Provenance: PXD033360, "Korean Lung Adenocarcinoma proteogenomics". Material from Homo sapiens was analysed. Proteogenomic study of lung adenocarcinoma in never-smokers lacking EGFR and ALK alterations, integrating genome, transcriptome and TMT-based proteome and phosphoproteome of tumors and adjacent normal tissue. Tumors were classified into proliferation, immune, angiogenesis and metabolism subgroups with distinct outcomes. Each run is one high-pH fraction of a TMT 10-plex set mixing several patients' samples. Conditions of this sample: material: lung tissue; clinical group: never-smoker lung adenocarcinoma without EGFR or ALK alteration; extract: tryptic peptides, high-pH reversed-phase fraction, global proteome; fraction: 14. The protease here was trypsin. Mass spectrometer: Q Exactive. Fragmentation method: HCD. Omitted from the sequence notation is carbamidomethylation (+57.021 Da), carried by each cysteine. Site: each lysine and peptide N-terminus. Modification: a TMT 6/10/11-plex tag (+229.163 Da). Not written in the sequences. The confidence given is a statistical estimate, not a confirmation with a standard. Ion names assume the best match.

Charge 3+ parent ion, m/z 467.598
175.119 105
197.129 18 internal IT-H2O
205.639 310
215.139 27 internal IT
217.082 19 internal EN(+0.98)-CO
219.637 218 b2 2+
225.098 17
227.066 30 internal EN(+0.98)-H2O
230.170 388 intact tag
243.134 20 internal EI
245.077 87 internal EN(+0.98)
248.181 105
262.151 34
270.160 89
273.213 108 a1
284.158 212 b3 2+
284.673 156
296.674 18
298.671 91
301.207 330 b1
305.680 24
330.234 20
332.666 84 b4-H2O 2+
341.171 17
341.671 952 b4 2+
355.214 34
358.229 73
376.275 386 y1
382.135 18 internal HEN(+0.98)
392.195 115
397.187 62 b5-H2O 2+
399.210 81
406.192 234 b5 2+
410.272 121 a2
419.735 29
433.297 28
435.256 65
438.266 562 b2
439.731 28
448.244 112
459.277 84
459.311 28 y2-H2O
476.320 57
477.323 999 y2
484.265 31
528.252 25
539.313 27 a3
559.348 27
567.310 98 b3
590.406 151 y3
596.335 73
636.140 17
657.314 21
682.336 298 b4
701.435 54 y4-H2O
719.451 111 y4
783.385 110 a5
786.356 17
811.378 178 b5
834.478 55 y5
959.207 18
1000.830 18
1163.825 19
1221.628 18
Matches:
1. AHEN(+0.98)EITK (0.99)
Calculated mass: 1399.7713 Da
Cleavages seen: 7 of 7
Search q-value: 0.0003
Protein: Decorin (DCN, P07585)
Position in protein: 157-164
Protein's organism: Homo sapiens
Precursor neutral mass: 1399.772 Da